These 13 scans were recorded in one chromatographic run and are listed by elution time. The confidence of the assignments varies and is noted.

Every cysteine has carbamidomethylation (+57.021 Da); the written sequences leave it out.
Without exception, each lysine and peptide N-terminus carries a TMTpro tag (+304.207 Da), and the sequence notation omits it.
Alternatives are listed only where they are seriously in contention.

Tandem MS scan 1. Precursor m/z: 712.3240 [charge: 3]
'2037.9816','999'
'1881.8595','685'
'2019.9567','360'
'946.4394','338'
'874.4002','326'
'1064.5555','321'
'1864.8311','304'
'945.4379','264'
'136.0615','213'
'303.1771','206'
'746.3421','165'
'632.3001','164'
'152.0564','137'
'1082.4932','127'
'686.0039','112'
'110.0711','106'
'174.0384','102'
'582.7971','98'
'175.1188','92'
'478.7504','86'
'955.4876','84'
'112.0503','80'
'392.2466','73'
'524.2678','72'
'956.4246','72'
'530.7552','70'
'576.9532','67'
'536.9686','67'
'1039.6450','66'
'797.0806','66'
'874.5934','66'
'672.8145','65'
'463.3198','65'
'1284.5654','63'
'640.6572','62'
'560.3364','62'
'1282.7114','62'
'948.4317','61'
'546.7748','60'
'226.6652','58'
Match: SVS(ph)HGSNHAQNAEEQR
Reliability: 85%
Also possible: SVSHGS(ph)NHAQNAEEQR (confidence 10%)
Fragment assignments for the leading candidate: 110.0711 [immonium H] | 175.1188 [y(1)] | 303.1771 [y(2)] | 392.2466 [b(1)] | 463.3198 [a(2)] | 546.7748 [b(8)-H3PO4++] | 560.3364 [b(3)-H3PO4] | 632.3001 [y(5)] | 746.3421 [y(6)] | 874.4002 [y(7)] | 945.4379 [y(8)] | 955.4876 [b(7)-H3PO4] | 1082.4932 [y(9)]

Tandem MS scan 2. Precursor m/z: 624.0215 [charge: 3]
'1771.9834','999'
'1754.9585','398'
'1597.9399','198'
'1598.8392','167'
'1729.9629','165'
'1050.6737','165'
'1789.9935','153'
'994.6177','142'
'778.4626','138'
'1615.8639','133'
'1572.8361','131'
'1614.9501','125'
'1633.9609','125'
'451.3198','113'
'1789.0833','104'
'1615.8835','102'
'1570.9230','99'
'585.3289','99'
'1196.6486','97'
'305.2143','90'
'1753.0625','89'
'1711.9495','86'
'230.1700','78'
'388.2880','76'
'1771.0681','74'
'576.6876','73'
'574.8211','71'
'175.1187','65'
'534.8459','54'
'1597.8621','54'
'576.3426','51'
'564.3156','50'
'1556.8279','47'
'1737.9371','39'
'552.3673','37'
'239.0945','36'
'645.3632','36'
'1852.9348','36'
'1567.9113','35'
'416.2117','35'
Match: KSTS(ph)PETK
Reliability: 75%
Also possible: KST(ph)SPETK (confidence 5%); KS(ph)TSPETK (confidence 5%)
Fragment assignments for the leading candidate: 305.2143 [cleaved tag] | 451.3198 [y(1)] | 552.3673 [y(2)] | 778.4626 [y(4)] | 994.6177 [b(4)-H3PO4]

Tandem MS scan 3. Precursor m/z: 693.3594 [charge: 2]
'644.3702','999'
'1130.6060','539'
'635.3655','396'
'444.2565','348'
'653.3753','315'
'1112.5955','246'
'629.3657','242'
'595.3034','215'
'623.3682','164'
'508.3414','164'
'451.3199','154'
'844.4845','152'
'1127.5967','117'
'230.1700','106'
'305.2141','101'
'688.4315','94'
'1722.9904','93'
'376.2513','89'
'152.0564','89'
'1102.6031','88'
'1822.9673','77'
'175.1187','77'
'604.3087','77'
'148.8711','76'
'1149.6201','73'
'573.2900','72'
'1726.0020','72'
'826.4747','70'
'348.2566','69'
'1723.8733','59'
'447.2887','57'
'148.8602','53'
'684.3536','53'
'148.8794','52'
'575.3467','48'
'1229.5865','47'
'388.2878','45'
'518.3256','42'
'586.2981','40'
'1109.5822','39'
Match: AAAGISS(ph)PATR
Reliability: 90%
Also possible: AAAGIS(ph)SPATR (confidence 10%)
Fragment assignments for the leading candidate: 175.1187 [y(1)] | 305.2141 [cleaved tag] | 348.2566 [a(1)] | 376.2513 [b(1)] | 444.2565 [y(4)] | 447.2887 [b(2)] | 518.3256 [b(3)] | 575.3467 [b(4)] | 644.3702 [precursor-H3PO4++] | 684.3536 [precursor-H2O++] | 688.4315 [b(5)] | 844.4845 [b(7)-H3PO4]

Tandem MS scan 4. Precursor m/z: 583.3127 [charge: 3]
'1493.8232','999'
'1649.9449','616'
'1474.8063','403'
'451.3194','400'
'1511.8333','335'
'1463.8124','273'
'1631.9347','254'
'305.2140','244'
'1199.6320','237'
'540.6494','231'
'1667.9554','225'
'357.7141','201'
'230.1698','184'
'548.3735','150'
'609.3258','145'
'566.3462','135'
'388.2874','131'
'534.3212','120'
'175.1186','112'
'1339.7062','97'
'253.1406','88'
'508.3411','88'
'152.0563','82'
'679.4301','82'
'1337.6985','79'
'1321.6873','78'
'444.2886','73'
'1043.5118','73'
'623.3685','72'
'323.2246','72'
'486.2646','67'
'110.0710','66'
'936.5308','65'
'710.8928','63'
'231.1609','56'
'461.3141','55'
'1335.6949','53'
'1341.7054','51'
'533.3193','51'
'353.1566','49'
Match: RPSS(ph)AGELDK
Reliability: 75%
Also possible: RPS(ph)SAGELDK (confidence 25%)
Fragment assignments for the leading candidate: 231.1609 [b(1)++] | 305.2140 [cleaved tag] | 357.7141 [b(4)-H3PO4++] | 451.3194 [y(1)] | 461.3141 [b(1)] | 486.2646 [b(7)-H3PO4++] | 566.3462 [y(2)] | 679.4301 [y(3)] | 936.5308 [y(6)] | 1199.6320 [b(9)-H3PO4]

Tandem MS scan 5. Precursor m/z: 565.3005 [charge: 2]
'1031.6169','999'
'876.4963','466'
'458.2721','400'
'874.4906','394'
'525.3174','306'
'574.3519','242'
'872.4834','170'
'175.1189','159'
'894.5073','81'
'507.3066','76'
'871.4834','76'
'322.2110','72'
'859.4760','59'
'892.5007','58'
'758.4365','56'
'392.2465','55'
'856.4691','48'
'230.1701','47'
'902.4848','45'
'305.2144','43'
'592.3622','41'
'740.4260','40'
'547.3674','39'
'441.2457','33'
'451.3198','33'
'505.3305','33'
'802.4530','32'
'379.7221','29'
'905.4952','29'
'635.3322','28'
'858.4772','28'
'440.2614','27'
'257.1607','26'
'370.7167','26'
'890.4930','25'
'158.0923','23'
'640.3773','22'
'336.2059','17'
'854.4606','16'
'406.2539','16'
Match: SLS(ph)PSVR
Reliability: 99%
Fragment assignments: 158.0923 [y(1)-NH3] | 175.1189 [y(1)] | 257.1607 [y(2)-NH3] | 305.2144 [cleaved tag] | 392.2465 [b(1)] | 440.2614 [y(4)-H2O] | 441.2457 [y(4)-NH3] | 458.2721 [y(4)] | 505.3305 [b(2)] | 574.3519 [b(3)-H3PO4] | 640.3773 [y(6)-H3PO4] | 758.4365 [b(5)-H3PO4]

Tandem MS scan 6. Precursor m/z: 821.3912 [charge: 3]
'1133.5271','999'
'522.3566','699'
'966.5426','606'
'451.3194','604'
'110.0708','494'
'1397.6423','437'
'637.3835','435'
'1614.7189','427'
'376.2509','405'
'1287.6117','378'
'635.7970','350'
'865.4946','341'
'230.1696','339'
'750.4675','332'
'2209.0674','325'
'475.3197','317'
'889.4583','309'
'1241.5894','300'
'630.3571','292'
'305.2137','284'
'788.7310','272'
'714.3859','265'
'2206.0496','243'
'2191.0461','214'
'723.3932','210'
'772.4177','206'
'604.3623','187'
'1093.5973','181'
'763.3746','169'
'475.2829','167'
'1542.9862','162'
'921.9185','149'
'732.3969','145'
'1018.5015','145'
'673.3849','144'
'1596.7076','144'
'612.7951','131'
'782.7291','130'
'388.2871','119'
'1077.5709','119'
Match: AVES(ph)TDEDHQTDLDAK
Reliability: 85%
Also possible: AVEST(ph)DEDHQTDLDAK (confidence 15%)
Fragment assignments for the leading candidate: 110.0708 [immonium H] | 305.2137 [cleaved tag] | 376.2509 [b(1)] | 451.3194 [y(1)] | 475.3197 [b(2)] | 522.3566 [y(2)] | 604.3623 [b(3)] | 635.7970 [b(9)-H3PO4++] | 637.3835 [y(3)] | 673.3849 [b(4)-H3PO4] | 750.4675 [y(4)] | 788.7310 [precursor-H3PO4+++] | 865.4946 [y(5)] | 889.4583 [b(6)-H3PO4] | 921.9185 [b(14)-H3PO4++] | 966.5426 [y(6)] | 1018.5015 [b(7)-H3PO4] | 1077.5709 [y(7)-NH3] | 1133.5271 [b(8)-H3PO4] | 1614.7189 [b(12)-H3PO4]

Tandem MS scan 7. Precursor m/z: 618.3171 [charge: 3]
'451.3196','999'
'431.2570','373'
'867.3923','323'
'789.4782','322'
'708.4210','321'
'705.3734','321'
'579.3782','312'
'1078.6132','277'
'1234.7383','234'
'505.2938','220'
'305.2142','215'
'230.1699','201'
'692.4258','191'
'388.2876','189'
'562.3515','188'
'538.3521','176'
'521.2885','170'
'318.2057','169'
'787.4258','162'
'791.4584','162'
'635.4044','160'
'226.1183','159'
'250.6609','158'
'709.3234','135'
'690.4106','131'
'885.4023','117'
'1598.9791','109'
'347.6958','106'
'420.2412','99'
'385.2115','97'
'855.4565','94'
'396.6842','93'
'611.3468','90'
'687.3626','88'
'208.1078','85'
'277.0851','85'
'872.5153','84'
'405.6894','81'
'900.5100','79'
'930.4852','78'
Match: GS(ph)PTTGLM(ox)EQK
Reliability: 99%
Fragment assignments: 277.0851 [int M(ox)E] | 305.2142 [cleaved tag] | 431.2570 [b(2)-H3PO4] | 451.3196 [y(1)] | 562.3515 [y(2)-NH3] | 579.3782 [y(2)] | 690.4106 [y(3)-H2O] | 708.4210 [y(3)] | 709.3234 [b(4)-H2O] | 787.4258 [b(6)-H3PO4] | 791.4584 [y(4)-CH4SO] | 855.4565 [y(4)] | 867.3923 [b(6)-H2O] | 885.4023 [b(6)] | 900.5100 [b(7)-H3PO4]

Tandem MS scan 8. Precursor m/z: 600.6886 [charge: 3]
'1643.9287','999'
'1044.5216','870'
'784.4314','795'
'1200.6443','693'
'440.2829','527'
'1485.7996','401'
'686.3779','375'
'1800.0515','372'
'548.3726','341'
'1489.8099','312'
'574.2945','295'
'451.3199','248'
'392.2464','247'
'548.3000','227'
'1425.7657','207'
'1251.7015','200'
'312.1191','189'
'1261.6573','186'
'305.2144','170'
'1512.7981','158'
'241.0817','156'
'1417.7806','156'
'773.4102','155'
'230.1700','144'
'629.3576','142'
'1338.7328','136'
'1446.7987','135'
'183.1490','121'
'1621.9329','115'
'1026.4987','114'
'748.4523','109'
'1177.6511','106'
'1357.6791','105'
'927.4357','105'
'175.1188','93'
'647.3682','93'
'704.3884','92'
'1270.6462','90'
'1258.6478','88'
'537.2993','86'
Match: VYEGERPLTK
Reliability: 60%
Fragment assignments: 305.2144 [cleaved tag] | 451.3199 [y(1)] | 1800.0515 [precursor]

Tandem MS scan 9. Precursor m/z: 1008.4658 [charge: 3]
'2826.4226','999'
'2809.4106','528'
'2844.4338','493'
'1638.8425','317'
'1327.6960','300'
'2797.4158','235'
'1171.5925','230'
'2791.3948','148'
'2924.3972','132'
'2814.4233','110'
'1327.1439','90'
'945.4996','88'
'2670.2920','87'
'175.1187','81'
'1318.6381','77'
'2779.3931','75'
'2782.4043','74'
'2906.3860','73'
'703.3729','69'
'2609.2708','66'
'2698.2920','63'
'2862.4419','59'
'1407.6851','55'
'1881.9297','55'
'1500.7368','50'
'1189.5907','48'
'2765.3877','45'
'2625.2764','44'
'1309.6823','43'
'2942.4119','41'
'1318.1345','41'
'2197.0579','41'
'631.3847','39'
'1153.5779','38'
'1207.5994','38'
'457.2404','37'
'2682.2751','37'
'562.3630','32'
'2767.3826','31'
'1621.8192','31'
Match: TRS(ph)WESSS(ph)PVDRPELEAASPTTR
Reliability: 65%
Also possible: TRS(ph)WESS(ph)SPVDRPELEAASPTTR (confidence 5%); TRS(ph)WES(ph)SSPVDRPELEAASPTTR (confidence 5%)
Fragment assignments for the leading candidate: 175.1187 [y(1)] | 457.2404 [y(4)-NH3] | 562.3630 [b(2)] | 631.3847 [b(3)-H3PO4] | 703.3729 [y(7)] | 945.4996 [y(9)] | 1153.5779 [y(11)-H2O] | 1171.5925 [y(11)] | 1309.6823 [y(12)-H2O] | 1327.6960 [y(12)] | 1621.8192 [y(15)-NH3] | 1638.8425 [y(15)] | 1881.9297 [y(18)-H3PO4] | 2197.0579 [y(20)-H3PO4]

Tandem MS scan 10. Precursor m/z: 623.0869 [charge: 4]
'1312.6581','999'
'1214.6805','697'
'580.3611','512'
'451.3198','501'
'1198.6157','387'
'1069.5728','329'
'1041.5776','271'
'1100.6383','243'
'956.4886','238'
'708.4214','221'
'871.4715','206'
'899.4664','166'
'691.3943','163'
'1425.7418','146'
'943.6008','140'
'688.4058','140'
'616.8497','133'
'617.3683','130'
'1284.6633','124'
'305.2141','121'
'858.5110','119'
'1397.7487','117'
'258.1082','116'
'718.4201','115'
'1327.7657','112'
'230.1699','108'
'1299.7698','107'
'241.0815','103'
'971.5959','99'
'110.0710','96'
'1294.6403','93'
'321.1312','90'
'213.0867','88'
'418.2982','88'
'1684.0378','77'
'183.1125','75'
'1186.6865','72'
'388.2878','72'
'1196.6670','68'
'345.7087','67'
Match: RSS(ph)AIGIENIQEVQEK
Reliability: 60%
Also possible: RS(ph)SAIGIENIQEVQEK (confidence 40%)
Fragment assignments for the leading candidate: 258.1082 [int QE] | 305.2141 [cleaved tag] | 345.7087 [y(3)-H2O++] | 451.3198 [y(1)] | 580.3611 [y(2)] | 617.3683 [b(3)-H3PO4] | 688.4058 [b(4)-H3PO4] | 691.3943 [y(3)-NH3] | 708.4214 [y(3)] | 858.5110 [b(6)-H3PO4] | 871.4715 [a(5)] | 899.4664 [b(5)] | 956.4886 [b(6)] | 971.5959 [b(7)-H3PO4] | 1041.5776 [a(7)] | 1069.5728 [b(7)] | 1100.6383 [b(8)-H3PO4] | 1198.6157 [b(8)] | 1214.6805 [b(9)-H3PO4] | 1284.6633 [a(9)] | 1294.6403 [b(9)-H2O] | 1312.6581 [b(9)] | 1327.7657 [b(10)-H3PO4] | 1397.7487 [a(10)] | 1425.7418 [b(10)]

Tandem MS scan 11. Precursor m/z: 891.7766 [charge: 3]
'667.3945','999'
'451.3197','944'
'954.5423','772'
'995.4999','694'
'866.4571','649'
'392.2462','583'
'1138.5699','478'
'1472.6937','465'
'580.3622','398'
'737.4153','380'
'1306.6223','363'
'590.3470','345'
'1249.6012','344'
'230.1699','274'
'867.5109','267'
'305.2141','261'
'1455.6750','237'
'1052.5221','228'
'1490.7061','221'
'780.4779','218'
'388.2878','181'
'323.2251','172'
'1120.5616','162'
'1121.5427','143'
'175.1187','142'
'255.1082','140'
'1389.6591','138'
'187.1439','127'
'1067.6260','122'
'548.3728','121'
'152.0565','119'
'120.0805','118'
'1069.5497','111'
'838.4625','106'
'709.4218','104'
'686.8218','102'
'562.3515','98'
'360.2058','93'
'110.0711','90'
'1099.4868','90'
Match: SPTFEEGS(ph)QGTTISSLSEK
Reliability: 90%
Fragment assignments: 120.0805 [immonium F] | 305.2141 [cleaved tag] | 392.2462 [b(1)] | 451.3197 [y(1)] | 562.3515 [a(3)] | 580.3622 [y(2)] | 590.3470 [b(3)] | 667.3945 [y(3)] | 709.4218 [a(4)] | 737.4153 [b(4)] | 780.4779 [y(4)] | 838.4625 [a(5)] | 866.4571 [b(5)] | 867.5109 [y(5)] | 954.5423 [y(6)] | 995.4999 [b(6)] | 1052.5221 [b(7)] | 1067.6260 [y(7)] | 1121.5427 [b(8)-H3PO4] | 1249.6012 [b(9)-H3PO4] | 1306.6223 [b(10)-H3PO4]

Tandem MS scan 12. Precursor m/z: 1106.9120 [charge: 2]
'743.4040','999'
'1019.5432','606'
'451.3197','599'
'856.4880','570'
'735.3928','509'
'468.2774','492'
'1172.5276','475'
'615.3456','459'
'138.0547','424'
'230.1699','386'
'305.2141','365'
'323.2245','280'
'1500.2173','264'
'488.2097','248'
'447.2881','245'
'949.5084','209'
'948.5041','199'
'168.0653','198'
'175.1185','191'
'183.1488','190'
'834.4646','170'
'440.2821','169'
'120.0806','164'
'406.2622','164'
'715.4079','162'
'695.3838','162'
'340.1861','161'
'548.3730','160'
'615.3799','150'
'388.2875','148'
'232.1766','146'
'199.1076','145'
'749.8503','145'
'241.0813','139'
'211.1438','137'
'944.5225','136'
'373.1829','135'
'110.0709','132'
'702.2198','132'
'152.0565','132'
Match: YFQIS(ph)QDEDGSES(ph)ED
Reliability: 40%
Also possible: YFQIS(ph)QDEDGS(ph)ESED (confidence 35%); YFQISQDEDGS(ph)ES(ph)ED (confidence 15%)
Fragment assignments for the leading candidate: 120.0806 [immonium F] | 305.2141 [cleaved tag] | 440.2821 [a(1)] | 468.2774 [b(1)] | 615.3456 [b(2)] | 715.4079 [a(3)] | 743.4040 [b(3)] | 856.4880 [b(4)]

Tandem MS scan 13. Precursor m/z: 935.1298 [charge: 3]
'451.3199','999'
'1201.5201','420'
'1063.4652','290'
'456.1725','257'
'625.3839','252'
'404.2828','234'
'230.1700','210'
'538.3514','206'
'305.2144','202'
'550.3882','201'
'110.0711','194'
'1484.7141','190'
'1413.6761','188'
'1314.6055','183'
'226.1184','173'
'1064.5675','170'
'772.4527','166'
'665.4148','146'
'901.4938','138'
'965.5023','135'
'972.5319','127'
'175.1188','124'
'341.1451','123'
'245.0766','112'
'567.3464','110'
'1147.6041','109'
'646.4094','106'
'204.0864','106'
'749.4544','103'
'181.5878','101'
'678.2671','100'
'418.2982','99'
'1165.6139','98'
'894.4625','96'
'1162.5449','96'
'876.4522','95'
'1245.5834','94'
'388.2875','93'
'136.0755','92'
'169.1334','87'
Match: VYNS(ph)SGAVTPQDDLAEFSSK
Reliability: 50%
Also possible: VYNSS(ph)GAVTPQDDLAEFSSK (confidence 45%)
Fragment assignments for the leading candidate: 136.0755 [immonium Y] | 226.1184 [int PQ] | 305.2144 [cleaved tag] | 341.1451 [int PQD] | 404.2828 [b(1)] | 451.3199 [y(1)] | 456.1725 [int PQDD] | 538.3514 [y(2)] | 567.3464 [b(2)] | 625.3839 [y(3)] | 772.4527 [y(4)] | 894.4625 [b(6)-H3PO4] | 901.4938 [y(5)] | 965.5023 [b(7)-H3PO4] | 972.5319 [y(6)] | 1064.5675 [b(8)-H3PO4] | 1162.5449 [b(8)] | 1165.6139 [b(9)-H3PO4] | 1245.5834 [b(9)-H2O]

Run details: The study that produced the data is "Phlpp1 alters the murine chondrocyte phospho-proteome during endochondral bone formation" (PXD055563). Origin (species): Mus musculus. Experimental condition: material: chondrocytes; extract: phosphopeptide enriched (Fe-NTA); fraction: 05. Cleaved with trypsin. Mass spectrometer used: Orbitrap Fusion Lumos.